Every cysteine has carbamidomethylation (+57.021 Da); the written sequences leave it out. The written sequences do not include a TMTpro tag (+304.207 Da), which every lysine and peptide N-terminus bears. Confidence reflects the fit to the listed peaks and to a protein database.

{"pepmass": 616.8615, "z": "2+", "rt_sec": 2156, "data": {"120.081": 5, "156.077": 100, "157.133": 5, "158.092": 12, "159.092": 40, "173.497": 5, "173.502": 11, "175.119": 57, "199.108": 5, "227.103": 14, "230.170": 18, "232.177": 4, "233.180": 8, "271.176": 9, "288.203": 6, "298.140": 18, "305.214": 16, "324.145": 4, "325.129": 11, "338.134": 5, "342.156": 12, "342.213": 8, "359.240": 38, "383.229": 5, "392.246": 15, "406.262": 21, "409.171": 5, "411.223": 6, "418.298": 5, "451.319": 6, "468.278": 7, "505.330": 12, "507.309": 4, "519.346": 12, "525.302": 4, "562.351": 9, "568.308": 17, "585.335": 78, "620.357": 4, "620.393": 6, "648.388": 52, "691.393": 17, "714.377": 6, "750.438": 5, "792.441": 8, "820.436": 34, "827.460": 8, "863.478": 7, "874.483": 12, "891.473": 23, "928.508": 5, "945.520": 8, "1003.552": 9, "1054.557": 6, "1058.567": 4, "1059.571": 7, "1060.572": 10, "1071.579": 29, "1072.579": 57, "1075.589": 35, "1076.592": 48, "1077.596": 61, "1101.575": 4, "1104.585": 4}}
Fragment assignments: {"158.092": "y(1)-NH3", "175.119": "y(1)", "271.176": "y(2)-NH3", "288.203": "y(2)", "298.140": "internal-PEA", "305.214": "tag ion", "342.213": "y(3)-NH3", "359.240": "y(3)", "406.262": "b(1)", "411.223": "internal-PEAL", "519.346": "b(2)", "568.308": "y(5)-NH3", "585.335": "y(5)", "620.393": "a(3)", "648.388": "b(3)", "714.377": "y(6)", "827.460": "y(7)", "874.483": "b(5)", "945.520": "b(6)"}
Top hit: TIEPEALR, 99%
Theoretical neutral mass: 1231.7097 Da
Mass error: -1.0 ppm
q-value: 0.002
Protein match: ATP-binding cassette sub-family A member 2 (Abca2, Q9ESR9)
Taxon: Rattus norvegicus
Neutral mass: 1231.708 Da

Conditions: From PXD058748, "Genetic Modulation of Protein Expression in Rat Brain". The sample was sourced from Rattus norvegicus. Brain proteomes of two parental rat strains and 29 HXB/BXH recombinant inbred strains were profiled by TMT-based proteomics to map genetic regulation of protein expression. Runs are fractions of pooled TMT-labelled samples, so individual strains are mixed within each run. Recorded for this sample: material: whole brain. The peptides come from proteins digested with trypsin. Measured on Orbitrap Fusion (HCD).